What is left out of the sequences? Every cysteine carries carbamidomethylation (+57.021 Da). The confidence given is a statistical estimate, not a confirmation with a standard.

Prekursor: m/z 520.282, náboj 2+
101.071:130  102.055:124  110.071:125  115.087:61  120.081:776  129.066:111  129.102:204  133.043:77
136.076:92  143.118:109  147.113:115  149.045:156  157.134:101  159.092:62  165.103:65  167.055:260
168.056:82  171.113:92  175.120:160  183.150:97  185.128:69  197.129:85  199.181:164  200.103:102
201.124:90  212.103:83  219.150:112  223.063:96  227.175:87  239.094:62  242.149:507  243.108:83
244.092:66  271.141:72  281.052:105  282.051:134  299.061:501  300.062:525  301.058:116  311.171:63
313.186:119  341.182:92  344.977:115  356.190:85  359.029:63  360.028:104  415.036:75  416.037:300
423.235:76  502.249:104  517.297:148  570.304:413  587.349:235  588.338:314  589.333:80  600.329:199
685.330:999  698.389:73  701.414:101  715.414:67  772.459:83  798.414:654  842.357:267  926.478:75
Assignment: AGLLDFTFR
Assignment confidence: 0.99
Formula: C49H74N12O13
Share of listed intensity explained: 35%
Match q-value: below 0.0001
Measured neutral mass: 1038.549 Da
Order not fixed by the main ion series: A1-G2, T7-F8
Peaks accounted for:
a2 101.07
imm F 120.08
b2 129.07
y1 175.12
b3 242.15
y3 423.24
y4 570.30
y5 685.33
y6 798.41
Looks chimeric with: GDVQGSIEAIAGALEK [z=3] - y1 147.11, y5 517.30, y6 588.34, y7 701.41, y8 772.46

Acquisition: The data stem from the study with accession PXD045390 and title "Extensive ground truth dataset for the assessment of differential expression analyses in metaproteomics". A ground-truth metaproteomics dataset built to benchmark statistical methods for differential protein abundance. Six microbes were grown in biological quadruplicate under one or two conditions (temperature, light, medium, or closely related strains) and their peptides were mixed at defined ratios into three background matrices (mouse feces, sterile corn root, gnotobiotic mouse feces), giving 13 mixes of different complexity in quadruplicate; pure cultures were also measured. Cleavage enzyme: trypsin. The instrument was Orbitrap Exploris 480, and the fragmentation method was HCD.